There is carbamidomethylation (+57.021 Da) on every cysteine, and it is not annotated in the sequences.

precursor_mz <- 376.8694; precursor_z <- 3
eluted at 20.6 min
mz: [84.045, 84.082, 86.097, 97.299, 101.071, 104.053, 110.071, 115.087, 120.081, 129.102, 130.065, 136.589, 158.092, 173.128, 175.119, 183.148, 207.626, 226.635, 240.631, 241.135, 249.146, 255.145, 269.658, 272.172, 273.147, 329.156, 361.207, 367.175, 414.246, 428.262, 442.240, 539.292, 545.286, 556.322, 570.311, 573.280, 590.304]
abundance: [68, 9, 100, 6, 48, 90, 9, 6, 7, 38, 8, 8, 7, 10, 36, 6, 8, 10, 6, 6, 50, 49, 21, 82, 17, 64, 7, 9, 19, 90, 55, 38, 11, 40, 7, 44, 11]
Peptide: GRDLMQGVPR
Match confidence: very strong, 99%
Other possibilities: n/a
Modifications: none
Calculated monoisotopic mass: 1127.5870 Da
Bond coverage: 6 of 9
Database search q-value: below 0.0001
Protein match: Cell shape-determining protein MreB (mreB, A0A0H3C7V4)
Protein's organism: Caulobacter vibrioides
Explained peaks: immonium Q-17 (84.05); immonium L/I (86.10); immonium Q (101.07); immonium M (104.05); y2(2+) (136.59); y1-17 (158.09); y1 (175.12); y2-17 (255.15); y2 (272.17); b3 (329.16); a4 (414.25); y4 (428.26); b4 (442.24); y5-17 (539.29); a5 (545.29); y5 (556.32); b5 (573.28)

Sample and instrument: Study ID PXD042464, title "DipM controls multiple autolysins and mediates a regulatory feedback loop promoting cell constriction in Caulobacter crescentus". Derived from Caulobacter vibrioides. Sample conditions: strain: NA1000 derivative; material: cells; extract: anti-FLAG co-immunoprecipitation after formaldehyde crosslinking. Protein cleavage by trypsin. Mass spectrometer Q Exactive Plus, fragmentation HCD.